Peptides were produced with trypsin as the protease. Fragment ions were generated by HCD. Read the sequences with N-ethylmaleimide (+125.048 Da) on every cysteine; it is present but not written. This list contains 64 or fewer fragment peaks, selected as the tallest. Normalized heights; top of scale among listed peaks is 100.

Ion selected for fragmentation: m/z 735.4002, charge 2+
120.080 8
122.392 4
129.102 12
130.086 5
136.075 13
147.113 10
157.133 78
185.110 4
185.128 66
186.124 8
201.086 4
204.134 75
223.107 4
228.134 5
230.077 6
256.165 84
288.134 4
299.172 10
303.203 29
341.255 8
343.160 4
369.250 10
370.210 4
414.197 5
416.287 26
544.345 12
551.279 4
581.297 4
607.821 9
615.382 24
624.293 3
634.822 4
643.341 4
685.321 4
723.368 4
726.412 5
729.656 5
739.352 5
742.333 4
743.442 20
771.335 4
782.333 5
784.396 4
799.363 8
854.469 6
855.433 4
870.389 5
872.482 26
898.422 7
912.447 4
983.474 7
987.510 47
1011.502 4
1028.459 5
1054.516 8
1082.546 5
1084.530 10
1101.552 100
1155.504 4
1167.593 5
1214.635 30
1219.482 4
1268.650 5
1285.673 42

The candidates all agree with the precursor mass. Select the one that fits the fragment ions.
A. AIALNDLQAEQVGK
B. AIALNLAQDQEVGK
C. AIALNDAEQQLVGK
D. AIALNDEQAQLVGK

D, peptide AIALNDEQAQLVGK. b and y ions matched to peaks: 15 for A, 14 for B, 18 for C and 20 for D.

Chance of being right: 99%
Marked peaks: y1 at 147.113; y2 at 204.134; y3 at 303.203; y4 at 416.287; y5 at 544.345; y6 at 615.382; y7 at 743.442; y8 at 872.482; y9 at 987.510; y10 at 1101.552; y10²⁺ at 551.279; y11 at 1214.635; y11²⁺ at 607.821; y12 at 1285.673; y12²⁺ at 643.341; b2 at 185.128; b3 at 256.165; b4 at 369.250; b10 at 1054.516; b11 at 1167.593; y1-H2O at 129.102; y1-NH3 at 130.086; y2-H2O at 186.124; y7-NH3 at 726.412; y8-H2O at 854.469; y10-NH3 at 1084.530; y12-NH3 at 1268.650; y12-NH3²⁺ at 634.822; b6-NH3 at 581.297; a2 at 157.133; a4 at 341.255; internal LN at 228.134; internal ND at 230.077; internal ALN at 299.172; internal LND at 343.160; internal ALND at 414.197